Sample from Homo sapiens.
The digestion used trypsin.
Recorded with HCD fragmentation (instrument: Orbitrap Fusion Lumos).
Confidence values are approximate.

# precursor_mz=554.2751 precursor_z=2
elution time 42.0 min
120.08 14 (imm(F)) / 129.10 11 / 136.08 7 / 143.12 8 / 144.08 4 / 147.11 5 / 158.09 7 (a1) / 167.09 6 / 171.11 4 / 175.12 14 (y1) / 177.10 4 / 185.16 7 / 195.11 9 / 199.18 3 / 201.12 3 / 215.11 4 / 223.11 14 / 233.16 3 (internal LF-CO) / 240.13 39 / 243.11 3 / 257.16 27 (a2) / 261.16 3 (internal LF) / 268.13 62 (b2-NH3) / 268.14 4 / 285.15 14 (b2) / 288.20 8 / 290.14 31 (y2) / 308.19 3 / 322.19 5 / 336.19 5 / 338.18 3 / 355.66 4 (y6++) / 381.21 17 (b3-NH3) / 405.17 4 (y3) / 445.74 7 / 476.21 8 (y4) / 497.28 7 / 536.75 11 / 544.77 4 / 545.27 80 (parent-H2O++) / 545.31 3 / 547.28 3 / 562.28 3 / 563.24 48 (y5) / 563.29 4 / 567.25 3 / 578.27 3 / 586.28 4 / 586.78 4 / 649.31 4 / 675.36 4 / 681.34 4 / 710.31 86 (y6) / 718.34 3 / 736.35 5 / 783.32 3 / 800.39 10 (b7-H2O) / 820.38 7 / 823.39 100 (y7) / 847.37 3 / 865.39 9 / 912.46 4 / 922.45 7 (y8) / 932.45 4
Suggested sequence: (cam)-QVLFSADDR [more likely than not, 75%]